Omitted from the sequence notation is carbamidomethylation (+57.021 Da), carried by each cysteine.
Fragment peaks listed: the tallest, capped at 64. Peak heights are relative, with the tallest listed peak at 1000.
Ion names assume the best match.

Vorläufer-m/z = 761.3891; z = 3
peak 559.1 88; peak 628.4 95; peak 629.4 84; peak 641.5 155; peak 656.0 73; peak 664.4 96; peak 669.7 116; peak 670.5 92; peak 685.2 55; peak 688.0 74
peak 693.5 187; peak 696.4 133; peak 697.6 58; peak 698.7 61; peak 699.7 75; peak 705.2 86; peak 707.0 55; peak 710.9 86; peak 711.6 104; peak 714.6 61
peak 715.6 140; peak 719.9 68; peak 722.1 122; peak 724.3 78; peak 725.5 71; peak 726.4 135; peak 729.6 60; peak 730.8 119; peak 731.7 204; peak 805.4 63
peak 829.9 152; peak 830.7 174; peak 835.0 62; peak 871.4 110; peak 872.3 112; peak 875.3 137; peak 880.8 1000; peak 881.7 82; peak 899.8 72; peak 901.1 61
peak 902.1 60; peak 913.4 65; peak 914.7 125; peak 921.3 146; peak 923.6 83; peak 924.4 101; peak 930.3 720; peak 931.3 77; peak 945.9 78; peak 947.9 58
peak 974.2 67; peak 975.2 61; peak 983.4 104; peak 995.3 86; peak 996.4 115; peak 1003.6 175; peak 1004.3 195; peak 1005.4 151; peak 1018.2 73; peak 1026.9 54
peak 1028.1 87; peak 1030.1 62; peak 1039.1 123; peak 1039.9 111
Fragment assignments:
641.5,y11++
696.4,y6-H2O
714.6,y6
829.9,y14++
880.8,y15++
930.3,y16++
1003.6,y17++
1004.3,b18++
1039.1,y18++
Match: GFAFVTFDDHDTVDKIVVQK as its M+1 isotope
Reliability: low
Other candidates: -
Observed mass: 2281.145 Da (M+1 peak)

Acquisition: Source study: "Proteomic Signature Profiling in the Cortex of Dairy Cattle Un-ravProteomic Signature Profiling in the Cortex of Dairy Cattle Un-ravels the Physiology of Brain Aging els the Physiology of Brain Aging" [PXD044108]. Sampled organism(s): Bos taurus. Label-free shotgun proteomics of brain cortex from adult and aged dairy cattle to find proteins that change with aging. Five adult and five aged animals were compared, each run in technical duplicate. Sample conditions: material: brain cortex; health: healthy; treatment: aged (16-24 years). Protein cleavage by trypsin. The spectra come from LTQ Orbitrap, and fragmentation was by CID. Expect fragment mass errors of up to 0.5 m/z.